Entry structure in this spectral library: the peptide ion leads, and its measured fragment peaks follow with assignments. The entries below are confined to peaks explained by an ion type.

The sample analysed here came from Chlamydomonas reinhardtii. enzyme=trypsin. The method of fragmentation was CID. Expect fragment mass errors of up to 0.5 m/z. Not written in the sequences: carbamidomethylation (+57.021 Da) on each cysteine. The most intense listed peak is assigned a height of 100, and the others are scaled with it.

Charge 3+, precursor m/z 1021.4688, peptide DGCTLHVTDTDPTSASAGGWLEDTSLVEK
```
{"mz": 488.34, "int": 11} [y4]
{"mz": 575.33, "int": 14} [y5]
{"mz": 777.55, "int": 39} [b15-H2O^2+]
{"mz": 786.58, "int": 21} [b15^2+]
{"mz": 791.43, "int": 39} [y7]
{"mz": 792.53, "int": 16} [y7 13C]
{"mz": 821.08, "int": 20} [b16-H2O^2+]
{"mz": 830.07, "int": 22} [b16^2+]
{"mz": 856.63, "int": 50} [b17-H2O^2+]
{"mz": 865.63, "int": 20} [b17^2+]
{"mz": 893.96, "int": 26} [b18^2+]
{"mz": 920.54, "int": 80} [y8]
{"mz": 921.49, "int": 36} [y8 13C]
{"mz": 922.51, "int": 48} [b19^2+]
{"mz": 924.63, "int": 35} [y18^2+]
{"mz": 999.38, "int": 11} [b9]
{"mz": 1033.60, "int": 58} [y9]
{"mz": 1034.61, "int": 33} [y9 13C]
{"mz": 1072.26, "int": 59} [b21^2+]
{"mz": 1100.54, "int": 14} [b10]
{"mz": 1101.59, "int": 11} [b10 13C]
{"mz": 1136.90, "int": 33} [b22^2+]
{"mz": 1140.84, "int": 11} [y22^2+]
{"mz": 1194.20, "int": 13} [b23^2+]
{"mz": 1215.56, "int": 44} [b11]
{"mz": 1216.55, "int": 30} [b11 13C]
{"mz": 1219.70, "int": 45} [y10]
{"mz": 1220.73, "int": 27} [y10 13C]
{"mz": 1244.57, "int": 20} [b24^2+]
{"mz": 1276.70, "int": 46} [y11]
{"mz": 1277.70, "int": 26} [y11 13C]
{"mz": 1333.70, "int": 100} [y12]
{"mz": 1334.71, "int": 74} [y12 13C]
{"mz": 1344.92, "int": 35} [b26^2+]
{"mz": 1385.37, "int": 31} [b27-H2O^2+]
{"mz": 1394.51, "int": 75} [b27^2+]
{"mz": 1404.71, "int": 18} [y13]
{"mz": 1405.81, "int": 14} [y13 13C]
{"mz": 1413.68, "int": 11} [b13]
{"mz": 1459.00, "int": 28} [b28^2+]
{"mz": 1491.77, "int": 35} [y14]
{"mz": 1492.78, "int": 22} [y14 13C]
{"mz": 1571.68, "int": 14} [b15]
{"mz": 1572.71, "int": 14} [b15 13C]
```
How sure: confident

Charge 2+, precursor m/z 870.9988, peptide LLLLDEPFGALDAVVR
```
{"mz": 340.31, "int": 7} [b3]
{"mz": 568.42, "int": 7} [b5]
{"mz": 672.45, "int": 11} [y6]
{"mz": 697.53, "int": 22} [b6]
{"mz": 701.43, "int": 9} [y13^2+]
{"mz": 743.48, "int": 7} [y7]
{"mz": 800.55, "int": 17} [y8]
{"mz": 801.58, "int": 8} [y8 13C]
{"mz": 947.58, "int": 7} [y9]
{"mz": 998.67, "int": 22} [b9]
{"mz": 999.64, "int": 11} [b9 13C]
{"mz": 1044.64, "int": 100} [y10]
{"mz": 1045.65, "int": 44} [y10 13C]
{"mz": 1069.66, "int": 21} [b10]
{"mz": 1173.69, "int": 23} [y11]
{"mz": 1174.68, "int": 11} [y11 13C]
{"mz": 1288.66, "int": 36} [y12]
{"mz": 1289.64, "int": 16} [y12 13C]
{"mz": 1401.79, "int": 11} [y13]
```
How sure: confident

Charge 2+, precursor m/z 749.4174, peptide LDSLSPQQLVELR
```
{"mz": 298.26, "int": 6} [b3-H2O]
{"mz": 316.29, "int": 7} [b3]
{"mz": 401.36, "int": 3} [a4]
{"mz": 411.39, "int": 5} [b4-H2O]
{"mz": 417.40, "int": 16} [y3]
{"mz": 429.33, "int": 3} [b4]
{"mz": 488.38, "int": 2} [a5]
{"mz": 491.88, "int": 10} [y8^2+]
{"mz": 498.37, "int": 9} [b5-H2O or y4-H2O]
{"mz": 516.42, "int": 18} [y4 or b5]
{"mz": 535.61, "int": 12} [y9^2+]
{"mz": 629.51, "int": 7} [y5]
{"mz": 630.54, "int": 2} [y5 13C]
{"mz": 757.54, "int": 4} [y6]
{"mz": 869.46, "int": 3} [b8]
{"mz": 885.54, "int": 3} [y7]
{"mz": 982.66, "int": 100} [y8]
{"mz": 983.61, "int": 43} [y8 13C]
{"mz": 1051.66, "int": 2} [y9-H2O]
{"mz": 1063.65, "int": 5} [b10-H2O]
{"mz": 1069.65, "int": 55} [y9]
{"mz": 1070.61, "int": 24} [y9 13C]
{"mz": 1081.60, "int": 9} [b10]
{"mz": 1082.60, "int": 4} [b10 13C]
{"mz": 1192.62, "int": 2} [b11-H2O]
{"mz": 1210.63, "int": 4} [b11]
{"mz": 1211.66, "int": 2} [b11 13C]
{"mz": 1269.75, "int": 2} [y11]
{"mz": 1323.75, "int": 3} [b12]
```
How sure: confident